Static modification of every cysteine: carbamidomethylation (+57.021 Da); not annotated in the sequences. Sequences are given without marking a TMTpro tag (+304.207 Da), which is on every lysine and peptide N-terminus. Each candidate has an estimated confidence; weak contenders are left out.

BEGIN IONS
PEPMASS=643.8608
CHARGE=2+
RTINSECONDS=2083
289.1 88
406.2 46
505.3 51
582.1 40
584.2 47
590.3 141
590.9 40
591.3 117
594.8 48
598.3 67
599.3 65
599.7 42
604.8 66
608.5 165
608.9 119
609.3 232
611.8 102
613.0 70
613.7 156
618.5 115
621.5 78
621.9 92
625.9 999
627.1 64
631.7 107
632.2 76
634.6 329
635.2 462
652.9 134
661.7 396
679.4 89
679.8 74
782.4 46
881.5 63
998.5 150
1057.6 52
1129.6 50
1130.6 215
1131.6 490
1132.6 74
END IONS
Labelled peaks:
289.1,y2+
406.2,b1+
505.3,b2+
590.3,a3+
618.5,b3+
635.2,p-H2O++
782.4,y6+
881.5,y7+
998.5,b6+
Best candidate: TVLHNENR
Assignment confidence: firm, 98%
Modifications: only the fixed ones; Molecular formula: C48[13C]7H92N16[15N]2O17; Theoretical neutral mass: 1285.7063 Da; Precursor error: +0.6 ppm; Share of listed intensity explained: 20%; Bond coverage: 4 of 7; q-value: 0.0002; Organism: Streptomyces formicae; Observed mass: 1285.707 Da; Order not fixed by the main ion series: H4-E6, N7-R8

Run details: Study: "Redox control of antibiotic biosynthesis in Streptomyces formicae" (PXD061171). The sample originates from Streptomyces formicae. Sample details: material: whole-cell biomass; medium: SFM agar; time: 5 days growth. Digestion enzyme: trypsin. Run on Orbitrap Eclipse, fragmented with CID. Fragment masses are of low resolution, good to about 0.5 m/z.